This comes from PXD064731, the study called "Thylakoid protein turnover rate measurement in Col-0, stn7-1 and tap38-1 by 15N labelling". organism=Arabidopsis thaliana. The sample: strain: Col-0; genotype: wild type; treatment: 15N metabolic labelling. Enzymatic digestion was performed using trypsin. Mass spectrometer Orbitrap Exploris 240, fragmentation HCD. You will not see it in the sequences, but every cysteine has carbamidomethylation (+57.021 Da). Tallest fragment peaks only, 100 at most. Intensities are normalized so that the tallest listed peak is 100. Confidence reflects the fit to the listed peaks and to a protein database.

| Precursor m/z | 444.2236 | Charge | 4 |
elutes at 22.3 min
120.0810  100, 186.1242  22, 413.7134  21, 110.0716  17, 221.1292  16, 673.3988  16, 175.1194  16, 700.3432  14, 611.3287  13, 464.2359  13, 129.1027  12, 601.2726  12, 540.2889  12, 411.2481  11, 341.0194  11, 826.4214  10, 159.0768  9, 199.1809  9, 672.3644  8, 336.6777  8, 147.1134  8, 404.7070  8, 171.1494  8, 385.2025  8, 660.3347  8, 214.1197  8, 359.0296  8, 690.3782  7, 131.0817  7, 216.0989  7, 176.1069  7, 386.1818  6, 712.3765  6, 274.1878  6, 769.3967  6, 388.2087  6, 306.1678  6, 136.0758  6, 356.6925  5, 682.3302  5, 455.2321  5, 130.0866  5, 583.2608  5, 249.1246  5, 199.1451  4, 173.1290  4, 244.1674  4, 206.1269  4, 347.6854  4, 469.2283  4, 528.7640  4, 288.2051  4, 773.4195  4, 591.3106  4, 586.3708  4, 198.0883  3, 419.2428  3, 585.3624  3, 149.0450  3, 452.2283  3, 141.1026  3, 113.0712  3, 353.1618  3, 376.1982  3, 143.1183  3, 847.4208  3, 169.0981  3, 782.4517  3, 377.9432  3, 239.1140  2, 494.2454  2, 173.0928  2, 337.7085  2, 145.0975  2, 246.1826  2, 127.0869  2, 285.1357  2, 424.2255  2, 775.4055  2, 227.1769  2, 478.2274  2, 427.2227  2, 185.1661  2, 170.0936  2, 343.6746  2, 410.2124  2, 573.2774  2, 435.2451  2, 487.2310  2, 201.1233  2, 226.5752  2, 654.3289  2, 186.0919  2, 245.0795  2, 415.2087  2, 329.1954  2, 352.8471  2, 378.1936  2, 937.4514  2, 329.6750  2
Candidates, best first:
1. TFHTGGVFTGGTAEHVR (prob. 0.99)
Modifications: none
Molecular formula: C78H116N24O24
Mass error: +3.3 ppm
Matched intensity: 60%
Cleavages seen: 14 of 16
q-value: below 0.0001
Protein match: DNA-directed RNA polymerase subunit beta'' (rpoC2, P56764)
Species: Arabidopsis thaliana
Measured neutral mass: 1772.865 Da
Fragment assignments: 110.0716 imm H, 120.0810 imm F, 131.0817 int. TG-CO, 145.0975 int. TA-CO, 159.0768 int. TG, 173.0928 int. TA, 175.1194 y1, 198.0883 int. TGG-H2O, 206.1269 y3++, 214.1197 int. GGV, 216.0989 int. TGG, 221.1292 a2, 239.1140 int. HT, 249.1246 b2, 274.1878 y2, 285.1357 int. FH, 306.1678 y5++, 347.6854 y6-H2O++, 356.6925 y6++, 376.1982 y7-H2O++, 385.2025 y7++, 386.1818 b3, 404.7070 y8-H2O++, 411.2481 y3, 413.7134 y8++, 415.2087 b8-H2O++, 455.2321 y9-H2O++, 464.2359 y9++, 487.2310 b4, 494.2454 b10-H2O++, 528.7640 y10-H2O++, 540.2889 y4, 573.2774 b12-H2O++, 583.2608 b6-H2O, 601.2726 b6, 611.3287 y5, 700.3432 b7, 712.3765 y6, 769.3967 y7, 826.4214 y8, 847.4208 b8